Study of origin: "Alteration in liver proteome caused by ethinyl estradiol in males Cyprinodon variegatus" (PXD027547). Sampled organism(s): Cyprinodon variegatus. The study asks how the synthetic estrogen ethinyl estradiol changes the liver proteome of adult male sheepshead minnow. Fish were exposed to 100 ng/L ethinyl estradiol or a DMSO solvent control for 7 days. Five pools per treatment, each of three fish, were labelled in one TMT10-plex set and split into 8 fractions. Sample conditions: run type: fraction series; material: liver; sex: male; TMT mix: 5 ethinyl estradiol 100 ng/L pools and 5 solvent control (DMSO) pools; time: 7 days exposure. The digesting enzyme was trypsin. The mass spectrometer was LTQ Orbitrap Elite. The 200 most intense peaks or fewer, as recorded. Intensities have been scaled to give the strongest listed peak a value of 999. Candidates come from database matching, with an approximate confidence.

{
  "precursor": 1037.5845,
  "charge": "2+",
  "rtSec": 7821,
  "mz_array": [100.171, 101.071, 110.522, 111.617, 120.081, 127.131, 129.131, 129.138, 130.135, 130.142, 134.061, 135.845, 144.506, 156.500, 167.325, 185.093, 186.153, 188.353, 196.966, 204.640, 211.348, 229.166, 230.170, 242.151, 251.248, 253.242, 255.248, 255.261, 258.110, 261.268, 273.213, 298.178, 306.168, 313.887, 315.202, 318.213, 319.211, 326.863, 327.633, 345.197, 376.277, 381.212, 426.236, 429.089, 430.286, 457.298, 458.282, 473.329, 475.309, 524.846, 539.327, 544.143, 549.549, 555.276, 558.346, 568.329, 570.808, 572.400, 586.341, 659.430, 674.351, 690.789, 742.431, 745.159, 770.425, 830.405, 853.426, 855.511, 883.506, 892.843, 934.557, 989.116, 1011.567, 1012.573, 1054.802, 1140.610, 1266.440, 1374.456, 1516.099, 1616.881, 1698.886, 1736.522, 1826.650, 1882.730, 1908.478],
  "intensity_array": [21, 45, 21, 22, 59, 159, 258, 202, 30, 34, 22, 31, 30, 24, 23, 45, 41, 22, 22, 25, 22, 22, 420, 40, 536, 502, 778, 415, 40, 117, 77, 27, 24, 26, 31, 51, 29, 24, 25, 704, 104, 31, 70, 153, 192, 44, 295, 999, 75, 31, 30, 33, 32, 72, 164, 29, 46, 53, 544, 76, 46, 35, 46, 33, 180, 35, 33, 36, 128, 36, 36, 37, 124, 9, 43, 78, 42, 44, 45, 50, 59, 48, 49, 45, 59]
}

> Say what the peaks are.
376.277 y1 +K[+229.1629], 473.329 y2 +P, 572.400 y3 +V, 659.430 y4 +S, 934.557 y6 +FQ, 1616.881 y12, 345.197 b1 +[+229.1629]-D, 458.282 b2 +I, 586.341 b3 +Q, 770.425 b5 +PS, 883.506 b6 +L, 1011.567 b7 +Q, 1140.610 b8 +E, 1698.886 b13, 568.329 b3-H2O, 430.286 a2, 558.346 a3, 742.431 a5, 855.511 a6, 185.093 internal PS, 242.151 internal IQ, 258.110 internal QE, 298.178 internal PSL, 426.236 internal IQPS, 555.276 internal PSLQE, 101.071 imm. Q, 120.081 imm. F, 230.170 tag ion, 127.131 tag reporter, 129.131 tag reporter, 129.138 tag reporter, 130.135 tag reporter, 130.142 tag reporter, 1012.573 b7+i

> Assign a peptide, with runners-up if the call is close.
[+229.1629]-DIQPSLQEFQSVPK[+229.1629], 99%

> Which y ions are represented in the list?
y1, y2, y3, y4, y6 and y12.

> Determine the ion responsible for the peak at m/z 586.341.
The peak at m/z 586.341 is the ion b3, which here means the first 3 residues (DIQ), charge 1+.

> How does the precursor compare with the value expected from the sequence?
Calculated m/z: 1037.5829; error: +1.6 ppm.